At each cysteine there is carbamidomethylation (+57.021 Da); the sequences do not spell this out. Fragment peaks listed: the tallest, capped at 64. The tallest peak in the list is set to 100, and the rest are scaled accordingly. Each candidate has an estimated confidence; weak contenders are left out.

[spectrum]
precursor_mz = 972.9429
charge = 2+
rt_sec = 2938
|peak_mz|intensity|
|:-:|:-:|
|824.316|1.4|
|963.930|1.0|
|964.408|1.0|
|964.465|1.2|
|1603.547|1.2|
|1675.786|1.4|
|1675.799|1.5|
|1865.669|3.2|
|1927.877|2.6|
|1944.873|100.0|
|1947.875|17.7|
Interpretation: GPDGACAGHGCINLVGSFR
Estimated probability: 0.60
Alternative assignments: none
Precursor neutral mass: 1943.871 Da
Ion assignments: 1675.786: y16; 963.930: precursor-18^2; 1944.873: precursor

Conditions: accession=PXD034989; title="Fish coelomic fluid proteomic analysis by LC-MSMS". The enzyme used for digestion was trypsin. Spectrometer: timsTOF Pro.